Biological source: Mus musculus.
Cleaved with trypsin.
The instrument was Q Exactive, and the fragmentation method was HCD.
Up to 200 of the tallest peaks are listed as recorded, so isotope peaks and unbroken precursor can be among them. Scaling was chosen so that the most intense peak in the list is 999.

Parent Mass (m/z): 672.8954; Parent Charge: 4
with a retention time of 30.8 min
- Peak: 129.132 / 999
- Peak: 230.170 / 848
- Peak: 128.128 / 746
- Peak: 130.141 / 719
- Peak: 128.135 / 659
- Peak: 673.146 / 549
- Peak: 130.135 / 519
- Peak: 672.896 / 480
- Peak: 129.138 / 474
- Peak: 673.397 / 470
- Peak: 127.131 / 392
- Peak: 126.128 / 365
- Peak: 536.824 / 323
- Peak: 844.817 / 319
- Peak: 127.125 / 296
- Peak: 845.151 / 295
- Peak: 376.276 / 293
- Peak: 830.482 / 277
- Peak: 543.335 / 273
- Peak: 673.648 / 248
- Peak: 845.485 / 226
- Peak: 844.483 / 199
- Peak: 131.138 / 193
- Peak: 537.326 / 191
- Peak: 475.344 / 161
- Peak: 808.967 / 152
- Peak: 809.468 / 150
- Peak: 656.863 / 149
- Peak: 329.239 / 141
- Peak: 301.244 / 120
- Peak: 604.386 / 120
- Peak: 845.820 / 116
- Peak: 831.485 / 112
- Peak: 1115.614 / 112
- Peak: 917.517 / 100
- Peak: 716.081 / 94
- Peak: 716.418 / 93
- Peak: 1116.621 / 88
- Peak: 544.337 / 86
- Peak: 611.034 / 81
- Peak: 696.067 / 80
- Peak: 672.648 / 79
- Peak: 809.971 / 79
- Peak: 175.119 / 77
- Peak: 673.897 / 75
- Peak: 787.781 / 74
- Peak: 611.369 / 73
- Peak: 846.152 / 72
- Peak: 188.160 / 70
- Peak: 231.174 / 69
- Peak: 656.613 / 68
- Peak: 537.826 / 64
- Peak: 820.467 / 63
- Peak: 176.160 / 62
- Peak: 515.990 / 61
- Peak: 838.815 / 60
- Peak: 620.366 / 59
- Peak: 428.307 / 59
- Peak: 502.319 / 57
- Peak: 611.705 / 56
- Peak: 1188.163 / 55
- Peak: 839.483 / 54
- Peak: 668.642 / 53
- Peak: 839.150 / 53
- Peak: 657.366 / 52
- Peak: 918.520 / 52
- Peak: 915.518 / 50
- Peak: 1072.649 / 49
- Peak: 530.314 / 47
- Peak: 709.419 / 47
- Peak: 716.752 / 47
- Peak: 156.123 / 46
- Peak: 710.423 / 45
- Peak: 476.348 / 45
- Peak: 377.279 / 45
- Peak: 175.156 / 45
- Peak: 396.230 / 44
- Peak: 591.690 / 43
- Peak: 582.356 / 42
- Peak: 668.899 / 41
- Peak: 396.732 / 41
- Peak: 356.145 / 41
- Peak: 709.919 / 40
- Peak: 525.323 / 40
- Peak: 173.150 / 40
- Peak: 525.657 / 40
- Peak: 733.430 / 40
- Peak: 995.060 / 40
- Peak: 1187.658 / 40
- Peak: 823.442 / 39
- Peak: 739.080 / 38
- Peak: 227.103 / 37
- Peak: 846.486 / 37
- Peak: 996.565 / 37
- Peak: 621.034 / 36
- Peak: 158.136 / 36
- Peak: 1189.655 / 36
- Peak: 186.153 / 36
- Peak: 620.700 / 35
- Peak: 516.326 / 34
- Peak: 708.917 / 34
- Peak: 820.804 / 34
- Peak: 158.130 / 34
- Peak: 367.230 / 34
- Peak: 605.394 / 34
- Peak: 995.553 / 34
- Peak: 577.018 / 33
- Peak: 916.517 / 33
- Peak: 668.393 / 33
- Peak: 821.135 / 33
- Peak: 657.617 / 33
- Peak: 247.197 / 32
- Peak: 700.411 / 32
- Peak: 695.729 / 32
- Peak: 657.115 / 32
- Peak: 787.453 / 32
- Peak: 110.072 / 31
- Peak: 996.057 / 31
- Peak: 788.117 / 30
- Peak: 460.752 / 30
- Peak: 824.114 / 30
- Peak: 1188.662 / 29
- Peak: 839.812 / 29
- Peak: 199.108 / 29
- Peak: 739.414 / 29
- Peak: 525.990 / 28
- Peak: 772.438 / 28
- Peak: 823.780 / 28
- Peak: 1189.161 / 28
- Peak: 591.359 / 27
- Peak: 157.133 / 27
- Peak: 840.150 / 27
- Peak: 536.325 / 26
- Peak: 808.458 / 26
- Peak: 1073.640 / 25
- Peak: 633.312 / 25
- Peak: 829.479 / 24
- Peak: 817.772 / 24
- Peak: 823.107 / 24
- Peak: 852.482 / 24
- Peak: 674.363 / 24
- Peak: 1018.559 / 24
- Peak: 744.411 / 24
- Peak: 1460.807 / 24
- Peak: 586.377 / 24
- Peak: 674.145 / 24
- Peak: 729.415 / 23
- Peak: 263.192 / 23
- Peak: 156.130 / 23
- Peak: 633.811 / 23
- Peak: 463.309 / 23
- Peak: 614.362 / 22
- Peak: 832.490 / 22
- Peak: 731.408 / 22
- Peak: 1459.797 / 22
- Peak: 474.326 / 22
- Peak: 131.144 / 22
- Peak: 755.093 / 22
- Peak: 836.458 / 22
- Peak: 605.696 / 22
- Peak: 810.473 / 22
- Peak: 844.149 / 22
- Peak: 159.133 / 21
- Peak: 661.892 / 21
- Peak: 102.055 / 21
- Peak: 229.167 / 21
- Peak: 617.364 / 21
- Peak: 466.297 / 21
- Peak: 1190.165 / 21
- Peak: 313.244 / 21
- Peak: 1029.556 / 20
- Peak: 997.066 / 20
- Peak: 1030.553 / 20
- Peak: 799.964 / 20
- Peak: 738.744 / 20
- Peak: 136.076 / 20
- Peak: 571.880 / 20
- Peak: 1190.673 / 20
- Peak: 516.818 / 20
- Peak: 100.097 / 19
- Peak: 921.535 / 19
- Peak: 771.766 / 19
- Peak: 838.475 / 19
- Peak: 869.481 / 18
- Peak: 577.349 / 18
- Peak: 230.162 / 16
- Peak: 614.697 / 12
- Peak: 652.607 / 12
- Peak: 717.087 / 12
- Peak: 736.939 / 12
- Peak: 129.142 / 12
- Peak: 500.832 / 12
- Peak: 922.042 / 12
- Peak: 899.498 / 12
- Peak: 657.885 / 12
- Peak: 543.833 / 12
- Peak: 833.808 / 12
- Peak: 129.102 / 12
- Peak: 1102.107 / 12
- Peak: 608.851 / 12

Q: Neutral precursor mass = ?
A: First m/z − 1.00728, then × 4: 2687.552 Da.

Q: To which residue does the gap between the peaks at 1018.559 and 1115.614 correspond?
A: A residue mass of 97.053, that of proline (P), matches the observed gap of 97.055.

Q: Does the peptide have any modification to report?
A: Yes, this peptide carries a TMT 6/10/11-plex tag on the N-terminus, a TMT 6/10/11-plex tag on K4, deamidation on N6, a TMT 6/10/11-plex tag on K9 and a TMT 6/10/11-plex tag on K17.

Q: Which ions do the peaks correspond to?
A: y1 +K[TMT6plex] 376.276, y2 +V 475.344, y3 +E 604.386, y4 +E 733.430, y5 +P 830.482, y6 +S 917.517, y7 +T 1018.559, y8 +P 1115.614, y9++ +K[TMT6plex] 736.939, y11++ +GS 808.967, y14+++ +K[TMT6plex]GN[Deamidated] 716.081, y16+++ +VD 787.453, b1 +[TMT6plex]-V 329.239, b2 +V 428.307, b3 +D 543.335, b6 +K[TMT6plex]GN[Deamidated] 1072.649, b6++ 536.824, b8++ +GS 608.851, b9+++ +K[TMT6plex] 525.323, b11+++ +PT 591.359, b12+++ +S 620.366, b14+++ +PE 695.729, b15+++ +E 738.744, b16+++ +V 771.766, y3-H2O 586.377, y6-H2O 899.498, y11-H2O++ 799.964, b12-NH3++ 921.535, a1 301.244, precursor-H2O++++ 668.393, precursor-NH3++++ 668.642, precursor++++ 672.896, PT internal 199.108, PE internal 227.103, PEE internal 356.145, GSK[TMT6plex] internal 502.319, DK[TMT6plex]G internal 530.314, imm(E) 102.055, whole tag 230.170, reporter ion 126.128, reporter ion 127.125, reporter ion 127.131, reporter ion 128.128, reporter ion 128.135, reporter ion 129.132, reporter ion 129.138, reporter ion 129.142, reporter ion 130.135, reporter ion 130.141, reporter ion 131.138, reporter ion 131.144, whole tag M+1 231.174, y1 M+1 377.279, y2 M+1 476.348, b9+++ M+1 525.657, b9+++ M+2 525.990, b6++ M+1 537.326, b6++ M+2 537.826, b3 M+1 544.337, b11+++ M+1 591.690, y3 M+1 605.394, b12+++ M+1 620.700, b12+++ M+2 621.034, precursor-NH3++++ M+1 668.899, precursor++++ M+1 673.146, precursor++++ M+2 673.397, precursor++++ M+3 673.648, y14+++ M+1 716.418, y14+++ M+2 716.752, y14+++ M+3 717.087, b15+++ M+1 739.080, b15+++ M+2 739.414, y16+++ M+1 787.781, y16+++ M+2 788.117, y11++ M+1 809.468, y11++ M+2 809.971, y11++ M+3 810.473, y5 M+1 831.485, y5 M+2 832.490, y6 M+1 918.520, b12-NH3++ M+1 922.042, y8 M+1 1116.621

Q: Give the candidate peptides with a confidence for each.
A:
- [TMT6plex]-VVDK[TMT6plex]GN[Deamidated]GSK[TMT6plex]PTSPEEVK[TMT6plex], near certain, 99%

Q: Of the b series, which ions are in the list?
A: b1, b2, b3, b6, b8, b9, b11, b12, b14, b15 and b16.

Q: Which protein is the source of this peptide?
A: Collagen alpha-1(XIV) chain (Col14a1, Q80X19), residues 133 to 149.

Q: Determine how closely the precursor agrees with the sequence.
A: Referenced to the computed m/z of 672.8952, the error is +0.3 ppm.